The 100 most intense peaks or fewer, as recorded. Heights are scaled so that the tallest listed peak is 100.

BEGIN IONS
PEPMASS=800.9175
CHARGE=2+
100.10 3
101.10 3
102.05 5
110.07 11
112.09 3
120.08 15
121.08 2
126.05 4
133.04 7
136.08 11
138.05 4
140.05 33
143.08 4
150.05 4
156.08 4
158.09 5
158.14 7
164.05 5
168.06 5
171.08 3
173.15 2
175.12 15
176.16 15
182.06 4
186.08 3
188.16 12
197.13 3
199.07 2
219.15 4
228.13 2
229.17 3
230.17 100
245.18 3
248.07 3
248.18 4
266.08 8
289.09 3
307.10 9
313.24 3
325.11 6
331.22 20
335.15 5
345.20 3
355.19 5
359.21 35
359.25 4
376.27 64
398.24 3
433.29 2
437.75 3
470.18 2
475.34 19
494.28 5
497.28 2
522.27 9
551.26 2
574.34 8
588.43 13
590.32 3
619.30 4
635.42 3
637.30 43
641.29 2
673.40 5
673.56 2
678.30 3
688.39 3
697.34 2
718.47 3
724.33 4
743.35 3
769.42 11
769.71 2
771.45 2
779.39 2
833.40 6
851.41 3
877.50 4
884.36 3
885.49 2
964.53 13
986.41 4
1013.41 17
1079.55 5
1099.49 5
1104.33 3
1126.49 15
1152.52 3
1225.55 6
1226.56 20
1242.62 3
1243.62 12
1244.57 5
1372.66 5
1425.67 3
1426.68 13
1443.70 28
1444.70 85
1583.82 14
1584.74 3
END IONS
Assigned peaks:
102.05: imm(E)
133.04: imm(C(cam))
136.08: imm(Y)
230.17: tag ion
331.22: a1
359.21: b1
359.25: y1-NH3
376.27: y1
475.34: y2
494.28: a2
522.27: b2
588.43: y3
637.30: b3
724.33: b4
877.50: y5
884.36: b5
964.53: y6
1013.41: b6
1079.55: y7
1126.49: b7
1225.55: b8
1242.62: y8
Possible peptides:
1) (tmt)-EYDSC(cam)ELVK(tmt), firm, 99%
Formula: C64[13C]8H115N13[15N]2O23S; Matched intensity: 44%; Bonds covered: 8 of 8; Observed mass: 1599.820 Da; Order not fixed by the main ion series: none

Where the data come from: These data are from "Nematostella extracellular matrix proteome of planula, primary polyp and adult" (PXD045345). Species sampled: Nematostella vectensis. Sample details: material: decellularized mesoglea (extracellular matrix). Digestion enzyme: trypsin. The mass spectrometer used for acquisition was Q Exactive.